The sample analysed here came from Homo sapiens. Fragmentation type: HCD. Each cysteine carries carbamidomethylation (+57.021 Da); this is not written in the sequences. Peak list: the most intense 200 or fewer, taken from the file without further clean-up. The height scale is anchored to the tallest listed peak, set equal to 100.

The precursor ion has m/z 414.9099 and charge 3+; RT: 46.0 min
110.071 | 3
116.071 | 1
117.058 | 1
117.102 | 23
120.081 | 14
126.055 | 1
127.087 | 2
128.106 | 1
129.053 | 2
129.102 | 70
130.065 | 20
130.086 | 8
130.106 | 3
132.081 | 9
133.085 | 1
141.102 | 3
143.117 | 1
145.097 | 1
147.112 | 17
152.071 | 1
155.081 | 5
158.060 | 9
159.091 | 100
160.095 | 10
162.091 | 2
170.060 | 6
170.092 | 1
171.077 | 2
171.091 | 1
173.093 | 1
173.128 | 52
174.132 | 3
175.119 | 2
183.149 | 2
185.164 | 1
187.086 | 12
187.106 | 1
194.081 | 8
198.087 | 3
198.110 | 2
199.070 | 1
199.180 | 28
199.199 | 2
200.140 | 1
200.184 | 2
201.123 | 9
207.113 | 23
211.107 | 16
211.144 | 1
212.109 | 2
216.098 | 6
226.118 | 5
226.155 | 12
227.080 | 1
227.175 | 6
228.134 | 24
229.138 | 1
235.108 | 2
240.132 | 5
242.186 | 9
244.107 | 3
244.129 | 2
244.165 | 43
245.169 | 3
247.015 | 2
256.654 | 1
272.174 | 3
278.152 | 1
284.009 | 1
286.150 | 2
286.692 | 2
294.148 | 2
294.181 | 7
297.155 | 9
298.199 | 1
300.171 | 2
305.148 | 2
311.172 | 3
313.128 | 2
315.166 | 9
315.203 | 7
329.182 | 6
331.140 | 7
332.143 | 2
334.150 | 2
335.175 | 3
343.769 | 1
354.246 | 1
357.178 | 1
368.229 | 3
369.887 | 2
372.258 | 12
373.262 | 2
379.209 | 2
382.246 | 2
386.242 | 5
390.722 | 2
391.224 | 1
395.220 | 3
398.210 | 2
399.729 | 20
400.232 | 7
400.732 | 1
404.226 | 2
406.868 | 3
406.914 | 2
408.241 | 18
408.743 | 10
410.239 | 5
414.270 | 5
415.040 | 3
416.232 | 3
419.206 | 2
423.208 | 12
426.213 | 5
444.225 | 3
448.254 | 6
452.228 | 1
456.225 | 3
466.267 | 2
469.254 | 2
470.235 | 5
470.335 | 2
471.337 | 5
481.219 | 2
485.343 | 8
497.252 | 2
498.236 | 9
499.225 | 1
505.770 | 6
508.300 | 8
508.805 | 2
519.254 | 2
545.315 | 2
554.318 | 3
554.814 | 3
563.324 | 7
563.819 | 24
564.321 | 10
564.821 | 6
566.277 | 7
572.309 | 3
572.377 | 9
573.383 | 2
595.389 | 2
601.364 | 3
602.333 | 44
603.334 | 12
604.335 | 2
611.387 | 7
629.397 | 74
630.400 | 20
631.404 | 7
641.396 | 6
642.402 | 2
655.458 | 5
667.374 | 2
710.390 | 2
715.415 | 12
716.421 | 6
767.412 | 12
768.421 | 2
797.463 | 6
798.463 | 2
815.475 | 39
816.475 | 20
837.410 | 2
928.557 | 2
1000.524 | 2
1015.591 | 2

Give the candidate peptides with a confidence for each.
VQSLWGSLKPK
ID confidence: very high

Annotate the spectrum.
147.112: y1, 244.165: y2, 372.258: y3, 485.343: y4, 572.377: y5, 286.692: y5^2, 629.397: y6, 315.203: y6^2, 815.475: y7, 408.241: y7^2, 928.557: y8, 1015.591: y9, 508.300: y9^2, 228.134: b2, 315.166: b3, 129.102: y1-18, 130.086: y1-17, 226.155: y2-18, 354.246: y3-18, 611.387: y6-18, 797.463: y7-18, 399.729: y7-17^2, 563.324: y10-18^2, 563.819: y10-17^2, 211.107: b2-17, 297.155: b3-18, 410.239: b4-18, 200.140: a2, 173.128: int(SL-28), 198.087: int(QS-18), 201.123: int(SL), 216.098: int(QS), 242.186: int(LK), 244.107: int(WG), 272.174: int(LW-28), 300.171: int(LW), 311.172: int(QSL-18), 313.128: int(WGS-18), 329.182: int(QSL), 331.140: int(WGS), 444.225: int(SLWG), 159.091: Imm-W, 130.106: y1-18 iso1, 160.095: Imm-W iso1, 174.132: int(SL-28) iso1, 212.109: b2-17 iso1, 229.138: b2 iso1, 245.169: y2 iso1, 332.143: int(WGS) iso1, 373.262: y3 iso1, 400.232: y7-17^2 iso1, 400.732: y7-17^2 iso2, 408.743: y7^2 iso1, 508.805: y9^2 iso1, 564.321: y10-17^2 iso1, 564.821: y10-17^2 iso2, 573.383: y5 iso1, 630.400: y6 iso1, 631.404: y6 iso2, 798.463: y7-18 iso1, 816.475: y7 iso1

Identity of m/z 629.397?
The peak at m/z 629.397 is y6: the last 6 residues (GSLKPK), charge 1+.

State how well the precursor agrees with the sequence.
The theoretical m/z is 414.9117, which gives an error of -4.3 ppm.